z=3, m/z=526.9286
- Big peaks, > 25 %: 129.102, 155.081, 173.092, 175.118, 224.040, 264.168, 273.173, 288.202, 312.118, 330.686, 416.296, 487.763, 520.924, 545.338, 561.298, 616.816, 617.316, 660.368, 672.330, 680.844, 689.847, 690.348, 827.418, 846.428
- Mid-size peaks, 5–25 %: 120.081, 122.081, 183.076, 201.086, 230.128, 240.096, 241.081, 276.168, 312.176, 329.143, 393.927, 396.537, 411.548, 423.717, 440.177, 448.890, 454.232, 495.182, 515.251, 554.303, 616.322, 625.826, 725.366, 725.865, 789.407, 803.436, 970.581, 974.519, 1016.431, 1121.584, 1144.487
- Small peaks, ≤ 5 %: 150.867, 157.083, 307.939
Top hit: EAEQFKGEDEKIR (firm)
PTMs: none
Precursor mass error: -2.9 ppm
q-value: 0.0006
Observed mass: 1577.764 Da
Assignments:
120.081	Imm-F
173.092	a2
175.118	y1
183.076	b2-H2O
201.086	b2
264.168	y4-H2O²⁺
273.173	y4²⁺
276.168	int FK
288.202	y2
312.118	b3-H2O
329.143	int AEQ
330.686	y5²⁺
416.296	y3
423.717	y7²⁺
440.177	b4-H2O
487.763	y8²⁺
520.924	precursor-H2O³⁺
545.338	y4
561.298	y9²⁺
616.322	y10-H2O²⁺
616.816	y10-NH3²⁺
617.316	y10-NH3²⁺ isotope
660.368	y5
680.844	y11-H2O²⁺
689.847	y11²⁺
690.348	y11²⁺ isotope
725.366	y12²⁺
725.865	y12²⁺ isotope
789.407	y6
846.428	y7
974.519	y8
1016.431	b9-H2O
1121.584	y9

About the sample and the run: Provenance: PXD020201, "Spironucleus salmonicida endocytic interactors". Species of origin: Spironucleus salmonicida. Recorded for this sample: extract: native anti-HA co-immunoprecipitation eluate. The sample was digested using trypsin. Spectra were acquired on Orbitrap Fusion Lumos.